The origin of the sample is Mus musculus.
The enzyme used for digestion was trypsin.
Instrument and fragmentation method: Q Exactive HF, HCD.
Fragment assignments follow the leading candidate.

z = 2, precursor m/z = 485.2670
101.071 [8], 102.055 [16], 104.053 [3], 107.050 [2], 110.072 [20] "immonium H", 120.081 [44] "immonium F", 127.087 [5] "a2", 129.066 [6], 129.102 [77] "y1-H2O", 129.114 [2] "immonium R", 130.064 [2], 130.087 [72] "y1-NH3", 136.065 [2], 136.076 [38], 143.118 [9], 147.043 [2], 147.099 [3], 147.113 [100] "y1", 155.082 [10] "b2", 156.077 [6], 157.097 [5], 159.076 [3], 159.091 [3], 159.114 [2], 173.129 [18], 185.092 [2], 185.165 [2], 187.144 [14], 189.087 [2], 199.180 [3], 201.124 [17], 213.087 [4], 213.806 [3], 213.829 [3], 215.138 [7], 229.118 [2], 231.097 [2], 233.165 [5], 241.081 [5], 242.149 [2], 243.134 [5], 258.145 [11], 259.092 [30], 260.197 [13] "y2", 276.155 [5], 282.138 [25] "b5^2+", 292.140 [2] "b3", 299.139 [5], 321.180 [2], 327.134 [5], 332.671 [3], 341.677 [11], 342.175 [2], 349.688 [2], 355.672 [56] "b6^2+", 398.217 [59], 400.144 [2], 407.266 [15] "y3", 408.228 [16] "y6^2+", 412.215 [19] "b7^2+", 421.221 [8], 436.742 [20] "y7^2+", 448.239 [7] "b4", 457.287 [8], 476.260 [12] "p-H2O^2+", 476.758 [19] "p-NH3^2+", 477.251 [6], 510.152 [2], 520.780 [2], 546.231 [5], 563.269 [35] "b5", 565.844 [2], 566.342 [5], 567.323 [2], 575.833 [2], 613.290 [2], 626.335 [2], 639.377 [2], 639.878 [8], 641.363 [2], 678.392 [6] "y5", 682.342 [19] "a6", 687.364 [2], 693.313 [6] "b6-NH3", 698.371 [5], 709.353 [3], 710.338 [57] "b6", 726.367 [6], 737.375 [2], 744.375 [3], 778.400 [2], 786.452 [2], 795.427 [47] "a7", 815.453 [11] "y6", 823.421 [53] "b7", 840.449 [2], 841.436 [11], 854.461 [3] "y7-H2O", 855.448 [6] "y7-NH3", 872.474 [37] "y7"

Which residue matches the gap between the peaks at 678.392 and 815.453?
It works out to 137.061, which fits histidine (H) (residue mass 137.059).

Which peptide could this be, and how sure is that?
  PGHRDFIK, 99%